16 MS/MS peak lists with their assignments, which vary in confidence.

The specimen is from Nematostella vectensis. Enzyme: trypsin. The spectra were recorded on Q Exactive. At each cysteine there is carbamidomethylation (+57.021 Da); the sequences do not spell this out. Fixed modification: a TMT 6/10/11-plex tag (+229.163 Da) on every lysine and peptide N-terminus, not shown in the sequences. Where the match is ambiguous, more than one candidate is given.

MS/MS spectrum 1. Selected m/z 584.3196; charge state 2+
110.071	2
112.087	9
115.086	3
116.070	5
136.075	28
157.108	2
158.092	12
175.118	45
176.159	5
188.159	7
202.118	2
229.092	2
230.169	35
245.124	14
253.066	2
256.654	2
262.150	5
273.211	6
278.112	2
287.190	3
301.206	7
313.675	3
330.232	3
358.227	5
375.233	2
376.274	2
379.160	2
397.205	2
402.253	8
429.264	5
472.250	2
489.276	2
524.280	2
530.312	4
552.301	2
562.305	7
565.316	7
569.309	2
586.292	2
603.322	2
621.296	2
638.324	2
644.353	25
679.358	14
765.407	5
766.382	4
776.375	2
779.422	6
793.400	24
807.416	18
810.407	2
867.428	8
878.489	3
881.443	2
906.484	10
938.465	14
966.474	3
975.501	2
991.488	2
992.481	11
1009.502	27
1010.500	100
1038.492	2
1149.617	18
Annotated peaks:
175.12 → y(1)
230.17 → whole tag
136.08 → imm Y
644.35 → b(5)
807.42 → b(6)
245.12 → y(2)-NH3
158.09 → y(1)-NH3
906.48 → b(7)
112.09 → imm R-NH3
779.42 → a(6)
429.26 → b(3)
262.15 → y(2)
358.23 → b(2)
530.31 → b(4)
878.49 → a(7)
287.19 → b(1)
330.23 → a(2)
810.41 → y(7)
638.32 → y(5)
881.44 → y(8)
379.16 → internal TNY
524.28 → y(4)
975.50 → b(8)-H2O
157.11 → y(1)-H2O
621.30 → y(5)-NH3
What it could be:
- GAATNYVSR (high, 95%)
Precursor mass error: -0.0 ppm; Backbone bonds with an ion: 8 of 8; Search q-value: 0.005; Measured neutral mass: 1166.625 Da
Probable co-eluting peptide: ATYNNISR/2 at m/z 584.32, with y(3) 375.23, b(2) 402.25, y(4) 489.28, b(3) 565.32, y(5) 603.32, b(4) 679.36, y(6) 766.38, b(5) 793.40, y(7) 867.43

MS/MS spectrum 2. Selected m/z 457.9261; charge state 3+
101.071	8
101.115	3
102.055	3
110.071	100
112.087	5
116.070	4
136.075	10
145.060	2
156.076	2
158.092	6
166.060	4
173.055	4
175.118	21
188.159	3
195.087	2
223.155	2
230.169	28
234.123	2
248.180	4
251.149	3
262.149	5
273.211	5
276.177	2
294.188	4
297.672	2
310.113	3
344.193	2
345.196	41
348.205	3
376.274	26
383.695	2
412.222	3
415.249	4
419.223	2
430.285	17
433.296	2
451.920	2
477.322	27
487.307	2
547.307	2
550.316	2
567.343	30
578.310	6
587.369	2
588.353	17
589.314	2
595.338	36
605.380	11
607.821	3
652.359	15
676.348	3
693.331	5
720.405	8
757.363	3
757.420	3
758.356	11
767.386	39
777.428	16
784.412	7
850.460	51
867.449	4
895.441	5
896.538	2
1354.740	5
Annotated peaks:
110.07 → imm H
345.20 → b(1)
767.39 → b(5)
595.34 → b(3)
567.34 → a(3)
230.17 → whole tag
477.32 → y(2)
376.27 → y(1)
430.29 → a(2)
588.35 → y(3)-NH3
777.43 → y(5)
652.36 → b(4)
605.38 → y(3)
101.07 → imm Q
720.41 → y(4)
895.44 → b(6)
867.45 → a(6)
294.19 → y(3)-H2O^2
173.06 → internal GD
251.15 → internal IH
310.11 → internal HGD
451.92 → precursor-H2O^3
587.37 → y(3)-H2O
195.09 → internal HG
223.16 → internal IH-CO
145.06 → internal GD-CO
What it could be:
- DIHGDQTK (high, 95%)
Precursor mass error: +0.4 ppm; Backbone bonds with an ion: 6 of 7; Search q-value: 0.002; Measured neutral mass: 1370.756 Da

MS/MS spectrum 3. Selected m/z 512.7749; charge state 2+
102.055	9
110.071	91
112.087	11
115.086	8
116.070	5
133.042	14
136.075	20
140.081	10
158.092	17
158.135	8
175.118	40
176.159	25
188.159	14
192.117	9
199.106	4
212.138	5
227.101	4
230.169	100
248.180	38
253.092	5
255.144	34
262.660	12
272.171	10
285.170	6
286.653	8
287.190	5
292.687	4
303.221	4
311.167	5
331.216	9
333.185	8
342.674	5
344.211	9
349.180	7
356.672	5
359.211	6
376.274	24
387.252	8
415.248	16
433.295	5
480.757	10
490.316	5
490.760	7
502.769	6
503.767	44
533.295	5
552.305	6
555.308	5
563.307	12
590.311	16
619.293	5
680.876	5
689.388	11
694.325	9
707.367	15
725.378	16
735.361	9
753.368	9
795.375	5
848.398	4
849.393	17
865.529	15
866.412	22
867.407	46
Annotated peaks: none made
What it could be: unknown
Measured neutral mass: 1023.535 Da

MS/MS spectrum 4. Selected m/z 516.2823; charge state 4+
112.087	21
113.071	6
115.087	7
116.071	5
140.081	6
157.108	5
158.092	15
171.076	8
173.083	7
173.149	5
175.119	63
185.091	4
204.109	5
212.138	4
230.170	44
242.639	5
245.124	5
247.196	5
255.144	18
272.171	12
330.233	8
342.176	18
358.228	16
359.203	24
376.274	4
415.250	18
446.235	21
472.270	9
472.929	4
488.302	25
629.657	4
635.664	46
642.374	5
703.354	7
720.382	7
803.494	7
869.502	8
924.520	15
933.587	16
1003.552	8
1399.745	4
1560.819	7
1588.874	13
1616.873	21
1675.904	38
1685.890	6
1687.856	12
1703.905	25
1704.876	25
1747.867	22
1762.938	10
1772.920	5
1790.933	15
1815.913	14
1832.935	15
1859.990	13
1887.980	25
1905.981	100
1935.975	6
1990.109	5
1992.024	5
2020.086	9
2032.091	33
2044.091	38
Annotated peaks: none made
What it could be: not identified
Measured neutral mass: 2061.100 Da

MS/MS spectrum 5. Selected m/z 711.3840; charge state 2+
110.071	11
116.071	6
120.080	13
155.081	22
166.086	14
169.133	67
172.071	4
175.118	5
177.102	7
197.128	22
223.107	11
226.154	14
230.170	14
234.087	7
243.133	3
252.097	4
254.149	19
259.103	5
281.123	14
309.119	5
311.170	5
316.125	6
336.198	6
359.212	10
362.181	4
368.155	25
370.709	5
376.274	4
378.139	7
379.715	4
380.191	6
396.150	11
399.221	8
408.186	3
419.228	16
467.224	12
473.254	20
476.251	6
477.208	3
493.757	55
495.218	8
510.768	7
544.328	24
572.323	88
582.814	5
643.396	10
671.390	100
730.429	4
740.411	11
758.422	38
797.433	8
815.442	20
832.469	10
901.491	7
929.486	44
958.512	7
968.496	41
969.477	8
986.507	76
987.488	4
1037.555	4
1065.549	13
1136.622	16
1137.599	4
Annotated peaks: none made
What it could be: not identified
Measured neutral mass: 1420.753 Da

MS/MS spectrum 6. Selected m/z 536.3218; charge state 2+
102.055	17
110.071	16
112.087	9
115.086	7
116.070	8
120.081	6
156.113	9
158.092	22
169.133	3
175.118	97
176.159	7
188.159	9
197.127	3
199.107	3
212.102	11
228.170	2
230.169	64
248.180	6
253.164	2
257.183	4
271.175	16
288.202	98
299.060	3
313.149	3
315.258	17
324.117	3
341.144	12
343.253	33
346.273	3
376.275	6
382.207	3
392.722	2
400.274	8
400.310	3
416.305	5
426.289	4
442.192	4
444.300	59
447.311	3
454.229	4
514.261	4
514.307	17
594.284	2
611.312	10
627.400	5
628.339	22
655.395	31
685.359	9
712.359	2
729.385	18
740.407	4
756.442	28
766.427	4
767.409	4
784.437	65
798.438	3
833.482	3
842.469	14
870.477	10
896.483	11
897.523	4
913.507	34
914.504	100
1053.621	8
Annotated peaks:
288.20 → y(2)
175.12 → y(1)
784.44 → b(5)
230.17 → whole tag
444.30 → b(2)
343.25 → b(1)
655.40 → b(4)
756.44 → a(5)
158.09 → y(1)-NH3
628.34 → y(5)
729.39 → y(6)
315.26 → a(1)
102.06 → imm E
271.18 → y(2)-NH3
341.14 → internal PNE
212.10 → internal PN
611.31 → y(5)-NH3
112.09 → imm R-NH3
416.31 → a(2)
627.40 → a(4)
514.26 → y(4)-NH3
442.19 → internal TPNE
766.43 → b(5)-H2O
454.23 → internal PNEL
897.52 → b(6)
426.29 → b(2)-H2O
767.41 → b(5)-NH3
313.15 → internal TPN
199.11 → internal TP
712.36 → y(6)-NH3
What it could be:
- LTPNELR (moderate, 65%)
- anything else (very low, 35%)
Measured neutral mass: 1070.629 Da

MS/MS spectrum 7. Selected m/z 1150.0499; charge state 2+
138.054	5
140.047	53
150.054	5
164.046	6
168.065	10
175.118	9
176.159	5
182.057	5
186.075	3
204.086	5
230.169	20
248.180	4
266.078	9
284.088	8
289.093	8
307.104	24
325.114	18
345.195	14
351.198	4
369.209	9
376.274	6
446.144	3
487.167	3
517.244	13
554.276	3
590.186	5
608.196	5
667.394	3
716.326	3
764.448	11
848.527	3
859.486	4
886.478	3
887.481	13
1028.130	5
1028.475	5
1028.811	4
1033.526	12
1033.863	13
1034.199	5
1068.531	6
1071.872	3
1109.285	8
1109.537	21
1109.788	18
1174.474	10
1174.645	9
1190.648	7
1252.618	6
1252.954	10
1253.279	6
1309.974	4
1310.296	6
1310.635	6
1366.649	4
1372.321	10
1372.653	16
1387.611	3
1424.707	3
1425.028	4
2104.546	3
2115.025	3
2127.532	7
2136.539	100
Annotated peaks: none made
What it could be: unassigned
Measured neutral mass: 2298.085 Da

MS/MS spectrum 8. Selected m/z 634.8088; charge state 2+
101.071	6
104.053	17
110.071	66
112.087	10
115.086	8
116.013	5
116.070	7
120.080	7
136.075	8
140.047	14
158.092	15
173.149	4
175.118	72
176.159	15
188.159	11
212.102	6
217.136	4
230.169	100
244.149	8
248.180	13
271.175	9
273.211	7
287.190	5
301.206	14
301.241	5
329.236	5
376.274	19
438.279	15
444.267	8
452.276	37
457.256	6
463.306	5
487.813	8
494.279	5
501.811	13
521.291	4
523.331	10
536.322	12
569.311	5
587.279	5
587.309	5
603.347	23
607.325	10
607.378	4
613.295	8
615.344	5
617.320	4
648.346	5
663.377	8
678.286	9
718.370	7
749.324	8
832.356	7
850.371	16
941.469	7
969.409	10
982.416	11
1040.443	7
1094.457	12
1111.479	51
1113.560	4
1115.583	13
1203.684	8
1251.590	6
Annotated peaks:
230.17 → whole tag
175.12 → y(1)
104.05 → imm M
850.37 → b(6)
158.09 → y(1)-NH3
301.21 → b(1)
112.09 → imm R-NH3
271.18 → y(2)-NH3
678.29 → b(4)
749.32 → b(5)
832.36 → b(6)-H2O
273.21 → a(1)
648.35 → y(6)
What it could be:
- ACCGATMLR (high, 85%)
- anything else (very low, 15%)
Precursor mass error: -0.6 ppm; Backbone bonds with an ion: 6 of 8; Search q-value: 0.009; Measured neutral mass: 1267.603 Da

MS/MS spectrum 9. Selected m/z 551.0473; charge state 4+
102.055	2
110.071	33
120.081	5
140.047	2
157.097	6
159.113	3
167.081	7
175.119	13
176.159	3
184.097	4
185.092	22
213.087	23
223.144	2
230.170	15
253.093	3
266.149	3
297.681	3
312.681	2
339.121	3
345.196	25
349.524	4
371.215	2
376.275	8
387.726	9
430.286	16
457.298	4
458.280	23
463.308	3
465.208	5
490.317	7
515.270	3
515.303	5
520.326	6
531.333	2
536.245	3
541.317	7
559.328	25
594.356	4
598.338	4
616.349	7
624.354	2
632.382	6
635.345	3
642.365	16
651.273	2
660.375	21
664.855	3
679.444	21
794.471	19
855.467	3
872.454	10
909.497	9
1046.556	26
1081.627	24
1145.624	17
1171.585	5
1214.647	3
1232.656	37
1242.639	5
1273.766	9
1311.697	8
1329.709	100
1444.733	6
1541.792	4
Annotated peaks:
1329.71 → y(9)
1232.66 → y(8)
110.07 → imm H
1046.56 → y(6)
559.33 → b(3)
345.20 → b(1)
458.28 → b(2)
213.09 → internal PD
185.09 → internal PS
679.44 → y(3)
660.38 → b(4)
794.47 → y(4)
1145.62 → y(7)
642.37 → b(4)-H2O
430.29 → a(2)
230.17 → whole tag
175.12 → y(1)
872.45 → b(6)
909.50 → y(5)
1311.70 → y(9)-H2O
167.08 → internal PS-H2O
541.32 → b(3)-H2O
632.38 → a(4)
1444.73 → y(10)
157.10 → internal PS-CO
120.08 → imm F
1541.79 → y(11)
349.52 → y(6)^3
515.27 → y(6)-NH3^2
253.09 → internal HD
1214.65 → y(8)-H2O
536.25 → internal PSVHD
651.27 → internal PSVHDD
531.33 → a(3)
What it could be:
- DITTPDPSVHDDFKR (very high, 99%)
Precursor mass error: +3.2 ppm; Backbone bonds with an ion: 13 of 14; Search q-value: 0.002; Measured neutral mass: 2200.160 Da

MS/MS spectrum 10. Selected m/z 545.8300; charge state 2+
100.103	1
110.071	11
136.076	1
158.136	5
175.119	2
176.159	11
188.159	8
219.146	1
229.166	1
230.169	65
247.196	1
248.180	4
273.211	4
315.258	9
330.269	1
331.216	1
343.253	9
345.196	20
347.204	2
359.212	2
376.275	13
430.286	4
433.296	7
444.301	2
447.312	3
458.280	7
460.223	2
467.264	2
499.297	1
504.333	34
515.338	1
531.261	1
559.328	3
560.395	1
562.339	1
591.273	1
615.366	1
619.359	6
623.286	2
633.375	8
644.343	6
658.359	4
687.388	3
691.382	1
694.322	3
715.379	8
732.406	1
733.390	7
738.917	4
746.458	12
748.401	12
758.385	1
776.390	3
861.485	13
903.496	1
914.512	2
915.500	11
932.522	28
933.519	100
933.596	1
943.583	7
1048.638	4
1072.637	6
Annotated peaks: none made
What it could be: not identified
Measured neutral mass: 1089.645 Da

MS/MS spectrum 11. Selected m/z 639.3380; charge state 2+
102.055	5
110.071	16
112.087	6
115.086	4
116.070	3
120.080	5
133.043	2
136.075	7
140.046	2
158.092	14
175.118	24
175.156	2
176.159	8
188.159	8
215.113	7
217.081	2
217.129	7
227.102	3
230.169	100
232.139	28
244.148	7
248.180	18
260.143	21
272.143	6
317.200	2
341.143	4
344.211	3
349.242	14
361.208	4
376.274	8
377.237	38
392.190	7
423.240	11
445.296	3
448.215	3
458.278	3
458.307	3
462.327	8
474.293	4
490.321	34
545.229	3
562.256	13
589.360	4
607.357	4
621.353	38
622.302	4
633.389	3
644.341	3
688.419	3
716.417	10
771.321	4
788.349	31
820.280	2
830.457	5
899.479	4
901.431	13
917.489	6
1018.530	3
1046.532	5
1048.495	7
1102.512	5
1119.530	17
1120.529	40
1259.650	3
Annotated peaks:
230.17 → whole tag
377.24 → b(1)
490.32 → b(2)
788.35 → y(7)
232.14 → y(2)
175.12 → y(1)
349.24 → a(1)
158.09 → y(1)-NH3
562.26 → y(5)
901.43 → y(8)
716.42 → b(4)
462.33 → a(2)
215.11 → y(2)-NH3
112.09 → imm R-NH3
917.49 → b(6)
830.46 → b(5)
1046.53 → b(7)
102.06 → imm E
120.08 → imm F
771.32 → y(7)-NH3
341.14 → internal PEN
899.48 → b(6)-H2O
688.42 → a(4)
1018.53 → a(7)
448.22 → y(4)
545.23 → y(5)-NH3
What it could be:
- FLPENSEGR (high, 95%)
Precursor mass error: -0.0 ppm; Backbone bonds with an ion: 7 of 8; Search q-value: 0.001; Measured neutral mass: 1276.661 Da

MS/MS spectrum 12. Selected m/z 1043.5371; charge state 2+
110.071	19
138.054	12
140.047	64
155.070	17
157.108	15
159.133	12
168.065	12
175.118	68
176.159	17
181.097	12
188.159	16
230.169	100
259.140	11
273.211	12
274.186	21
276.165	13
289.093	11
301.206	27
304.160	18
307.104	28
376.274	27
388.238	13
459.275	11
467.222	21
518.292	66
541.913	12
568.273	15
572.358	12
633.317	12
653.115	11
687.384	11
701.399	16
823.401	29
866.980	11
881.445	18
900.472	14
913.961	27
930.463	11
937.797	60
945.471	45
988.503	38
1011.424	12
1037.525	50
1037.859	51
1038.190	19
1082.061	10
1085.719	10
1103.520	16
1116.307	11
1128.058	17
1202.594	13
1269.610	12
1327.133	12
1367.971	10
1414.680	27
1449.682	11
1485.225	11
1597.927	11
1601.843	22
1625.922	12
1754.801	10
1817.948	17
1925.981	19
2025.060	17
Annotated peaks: none made
What it could be: unknown
Measured neutral mass: 2085.060 Da

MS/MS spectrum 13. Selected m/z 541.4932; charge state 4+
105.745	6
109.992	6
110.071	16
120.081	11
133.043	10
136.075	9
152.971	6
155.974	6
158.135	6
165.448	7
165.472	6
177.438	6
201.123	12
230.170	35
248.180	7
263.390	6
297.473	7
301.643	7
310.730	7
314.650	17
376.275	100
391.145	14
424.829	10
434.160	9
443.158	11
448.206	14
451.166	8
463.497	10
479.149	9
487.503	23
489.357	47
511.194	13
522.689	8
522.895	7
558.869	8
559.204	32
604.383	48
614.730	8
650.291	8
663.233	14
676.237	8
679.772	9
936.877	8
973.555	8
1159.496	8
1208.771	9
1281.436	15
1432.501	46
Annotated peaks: none made
What it could be: no peptide assigned
Measured neutral mass: 2161.944 Da

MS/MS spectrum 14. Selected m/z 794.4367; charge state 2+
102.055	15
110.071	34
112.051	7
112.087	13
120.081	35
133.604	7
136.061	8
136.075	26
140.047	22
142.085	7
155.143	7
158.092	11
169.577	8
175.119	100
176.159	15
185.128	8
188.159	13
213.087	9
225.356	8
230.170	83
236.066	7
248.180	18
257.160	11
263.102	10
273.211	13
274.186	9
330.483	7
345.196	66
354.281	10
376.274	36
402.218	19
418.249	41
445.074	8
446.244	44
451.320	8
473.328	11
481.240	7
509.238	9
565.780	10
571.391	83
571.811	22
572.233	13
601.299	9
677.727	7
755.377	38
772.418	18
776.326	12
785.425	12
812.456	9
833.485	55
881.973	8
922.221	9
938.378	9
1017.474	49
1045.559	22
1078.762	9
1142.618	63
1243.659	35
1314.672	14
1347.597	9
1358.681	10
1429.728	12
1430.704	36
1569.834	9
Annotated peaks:
175.12 → y(1)
571.39 → y(5)
230.17 → whole tag
345.20 → b(1)
1142.62 → y(10)
833.49 → y(7)
1017.47 → b(7)
446.24 → b(2)
418.25 → a(2)
755.38 → b(5)
120.08 → imm F
1243.66 → y(11)
1045.56 → y(9)
571.81 → y(10)^2
1314.67 → b(10)
112.09 → imm R-NH3
572.23 → internal PPDFD
785.43 → precursor-H2O^2
158.09 → y(1)-NH3
257.16 → y(2)-NH3
263.10 → internal DF
274.19 → y(2)
213.09 → internal PD
185.13 → internal IA
What it could be:
- DTPPDFDIALVR (high, 85%)
- anything else (very low, 15%)
Precursor mass error: +5.1 ppm; Backbone bonds with an ion: 7 of 11; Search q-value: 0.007; Measured neutral mass: 1586.859 Da

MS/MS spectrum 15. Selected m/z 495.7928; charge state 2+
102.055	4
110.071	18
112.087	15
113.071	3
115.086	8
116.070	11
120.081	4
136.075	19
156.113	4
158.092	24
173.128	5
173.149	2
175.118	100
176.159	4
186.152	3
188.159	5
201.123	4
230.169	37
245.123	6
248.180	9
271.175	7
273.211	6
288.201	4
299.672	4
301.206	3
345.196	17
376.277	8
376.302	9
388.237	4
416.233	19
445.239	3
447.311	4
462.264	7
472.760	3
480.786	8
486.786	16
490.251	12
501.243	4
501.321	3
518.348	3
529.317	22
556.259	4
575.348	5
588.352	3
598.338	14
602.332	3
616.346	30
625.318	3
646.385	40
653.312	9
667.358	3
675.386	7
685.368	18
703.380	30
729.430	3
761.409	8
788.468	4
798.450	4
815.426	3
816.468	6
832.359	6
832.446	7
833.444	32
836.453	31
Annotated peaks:
175.12 → y(1)
646.39 → y(6)
230.17 → whole tag
616.35 → b(4)
158.09 → y(1)-NH3
529.32 → b(3)
416.23 → b(2)
345.20 → b(1)
486.79 → precursor-H2O^2
112.09 → imm R-NH3
598.34 → b(4)-H2O
462.26 → y(4)
245.12 → y(2)-NH3
816.47 → b(6)
173.13 → internal LS-CO
575.35 → y(5)
388.24 → a(2)
201.12 → internal LS
788.47 → a(6)
798.45 → b(6)-H2O
501.32 → a(3)
729.43 → b(5)
588.35 → a(4)
445.24 → y(4)-NH3
What it could be:
- DALSLSR (high, 90%)
Precursor mass error: +0.2 ppm; Backbone bonds with an ion: 6 of 6; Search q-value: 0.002; Measured neutral mass: 989.571 Da

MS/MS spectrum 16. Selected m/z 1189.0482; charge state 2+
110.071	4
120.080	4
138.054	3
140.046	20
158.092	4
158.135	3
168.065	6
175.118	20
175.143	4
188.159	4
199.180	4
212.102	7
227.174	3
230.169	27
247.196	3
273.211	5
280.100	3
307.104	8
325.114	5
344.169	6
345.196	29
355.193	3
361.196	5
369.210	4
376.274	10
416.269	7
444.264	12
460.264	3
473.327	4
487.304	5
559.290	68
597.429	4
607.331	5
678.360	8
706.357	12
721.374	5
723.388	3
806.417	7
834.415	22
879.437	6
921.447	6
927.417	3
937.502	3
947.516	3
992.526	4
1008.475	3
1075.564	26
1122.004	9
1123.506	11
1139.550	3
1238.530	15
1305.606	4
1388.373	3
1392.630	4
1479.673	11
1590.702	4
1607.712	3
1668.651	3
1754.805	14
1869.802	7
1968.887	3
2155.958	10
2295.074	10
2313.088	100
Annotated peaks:
559.29 → b(3)
345.20 → b(1)
230.17 → whole tag
1075.56 → y(9)-CH4SO
834.42 → b(5)
175.12 → y(1)
1238.53 → b(9)
1754.81 → y(15)-CH4SO
444.26 → b(2)
706.36 → b(4)
1479.67 → y(13)-CH4SO
1123.51 → b(8)
678.36 → a(4)
416.27 → a(2)
806.42 → a(5)
921.45 → b(6)
344.17 → y(2)-NH3
879.44 → y(7)
361.20 → y(2)
607.33 → y(4)
721.37 → y(5)
120.08 → imm F
1305.61 → y(11)-CH4SO
992.53 → y(8)
158.09 → y(1)-NH3
1968.89 → y(17)-CH4SO
1139.55 → y(9)
1008.48 → b(7)
460.26 → y(3)
What it could be:
- DVDFQSSDDM[+15.9949]LGTNFVWR (very high, 99%)
Precursor mass error: -3.2 ppm; Backbone bonds with an ion: 16 of 17; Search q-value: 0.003; Measured neutral mass: 2376.082 Da